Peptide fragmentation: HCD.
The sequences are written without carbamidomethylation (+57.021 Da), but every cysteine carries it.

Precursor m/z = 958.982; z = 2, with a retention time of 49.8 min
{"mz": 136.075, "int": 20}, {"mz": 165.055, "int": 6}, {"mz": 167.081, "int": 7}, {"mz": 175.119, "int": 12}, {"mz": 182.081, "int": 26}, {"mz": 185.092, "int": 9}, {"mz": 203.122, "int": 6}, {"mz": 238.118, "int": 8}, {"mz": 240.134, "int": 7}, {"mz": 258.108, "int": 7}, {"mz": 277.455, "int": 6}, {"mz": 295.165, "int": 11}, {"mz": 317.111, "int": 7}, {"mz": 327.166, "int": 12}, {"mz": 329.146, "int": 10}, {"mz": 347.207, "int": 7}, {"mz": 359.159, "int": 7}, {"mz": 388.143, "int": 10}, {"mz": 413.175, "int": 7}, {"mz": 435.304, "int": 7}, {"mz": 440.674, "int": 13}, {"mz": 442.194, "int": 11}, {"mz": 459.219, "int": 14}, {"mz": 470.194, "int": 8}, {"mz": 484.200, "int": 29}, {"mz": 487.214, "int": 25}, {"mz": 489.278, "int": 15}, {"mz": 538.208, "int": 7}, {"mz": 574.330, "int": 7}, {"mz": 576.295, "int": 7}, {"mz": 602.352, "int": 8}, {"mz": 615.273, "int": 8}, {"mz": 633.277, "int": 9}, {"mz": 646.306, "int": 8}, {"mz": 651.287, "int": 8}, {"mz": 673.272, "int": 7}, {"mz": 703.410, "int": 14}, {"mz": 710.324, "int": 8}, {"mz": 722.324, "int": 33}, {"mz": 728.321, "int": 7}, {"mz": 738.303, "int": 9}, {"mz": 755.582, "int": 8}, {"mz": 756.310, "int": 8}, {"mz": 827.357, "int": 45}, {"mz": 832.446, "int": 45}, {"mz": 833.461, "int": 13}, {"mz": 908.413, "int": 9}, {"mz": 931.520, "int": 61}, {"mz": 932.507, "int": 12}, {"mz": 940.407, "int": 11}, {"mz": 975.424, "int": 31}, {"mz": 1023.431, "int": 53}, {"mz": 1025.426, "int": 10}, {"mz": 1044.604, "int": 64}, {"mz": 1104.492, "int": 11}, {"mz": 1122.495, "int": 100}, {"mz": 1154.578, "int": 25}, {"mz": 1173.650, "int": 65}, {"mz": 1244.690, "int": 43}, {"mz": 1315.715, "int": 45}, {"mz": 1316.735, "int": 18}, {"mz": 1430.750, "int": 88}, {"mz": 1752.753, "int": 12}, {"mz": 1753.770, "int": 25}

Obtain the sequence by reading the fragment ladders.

From precursor m/z 958.982 and charge 2+, the neutral mass comes to 1915.949 Da.

y-ion ladder, read starting at the C-terminus, from H2O plus a proton (19.018):
y1 175.119: +156.101 = R
y3 347.207: +172.088 = maybe A + T; order not shown
y5 489.278: +142.071 = possibly A + A
y6 602.352: +113.074 = L/I
y7 703.410: +101.058 = T
y8 832.446: +129.036 = E
y9 931.520: +99.074 = V
y10 1044.604: +113.084 = L/I
y11 1173.650: +129.046 = E
y12 1244.690: +71.040 = A
y13 1315.715: +71.025 = A
y14 1430.750: +115.035 = D
Remainder from the last y ion to MH+: 486.21 = an unresolved gap

b series, N-terminal residue first, counted from a proton (1.007):
b 388.143: +387.136 = an unresolved gap
b 487.214: +99.071 = V
b 673.272: +186.058 = maybe A + D, or E + G; order not shown

These singly charged ions give only part of the sequence: [gap 387.136]VDAAELVETL[gap 142.071][gap 172.088]R. L = Leu or Ile.

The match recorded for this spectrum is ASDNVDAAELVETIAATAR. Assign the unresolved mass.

The gap of 387.136 is ASDN, calculated 387.139.
The gap of 142.071 is AA, calculated 142.074.
The gap of 172.088 is TA, calculated 172.085.
Its calculated mass is 1915.949 Da, and the precursor gives 1915.949.

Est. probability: 0.99
Matched peaks: 175.119 y1, 258.108 internal-DAA, 317.111 internal-SDN, 329.146 internal-DNV, 347.207 y3, 388.143 b4, 459.219 a5, 470.194 b5-NH3, 487.214 b5, 489.278 y5, 602.352 y6, 673.272 b7, 703.410 y7, 832.446 y8, 931.520 y9, 1044.604 y10, 1173.650 y11, 1244.690 y12, 1315.715 y13, 1430.750 y14